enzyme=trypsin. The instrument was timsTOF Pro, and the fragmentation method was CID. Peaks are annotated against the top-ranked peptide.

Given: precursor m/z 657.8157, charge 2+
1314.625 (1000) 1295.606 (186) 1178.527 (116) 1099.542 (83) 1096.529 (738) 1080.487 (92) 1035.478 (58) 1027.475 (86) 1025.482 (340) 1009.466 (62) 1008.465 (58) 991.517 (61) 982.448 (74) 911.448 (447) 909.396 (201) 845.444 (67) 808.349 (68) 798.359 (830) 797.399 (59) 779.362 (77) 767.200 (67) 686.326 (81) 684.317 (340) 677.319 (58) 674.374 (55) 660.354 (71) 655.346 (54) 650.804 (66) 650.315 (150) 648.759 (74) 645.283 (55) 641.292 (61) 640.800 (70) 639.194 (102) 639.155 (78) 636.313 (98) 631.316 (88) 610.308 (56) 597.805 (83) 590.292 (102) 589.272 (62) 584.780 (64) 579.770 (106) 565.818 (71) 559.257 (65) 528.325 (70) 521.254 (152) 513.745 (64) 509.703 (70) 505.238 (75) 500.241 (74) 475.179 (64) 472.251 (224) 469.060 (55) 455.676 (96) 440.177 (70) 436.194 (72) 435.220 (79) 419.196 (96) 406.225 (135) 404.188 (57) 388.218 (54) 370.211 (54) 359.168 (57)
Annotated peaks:
y4 406.225
y5 +D 521.254
y6 +Y 684.317
y7 +N 798.359
y8 +I 911.448
y9 +N 1025.482
y10 +A 1096.529
b4 404.188
b6 +IN 631.316
b8 +YD 909.396
y4-H2O 388.218
y9-NH3 1008.465
b5-NH3 500.241
precursor 1314.625
int. NINY 505.238
y9-NH3+i 1009.466
Assignment: FAANINYDTGTK
Confidence: 99%
Alternatives: none in contention
PTMs: none; Cleavages seen: 7 of 11; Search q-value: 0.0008; Peptide ends: one end was not made by the enzyme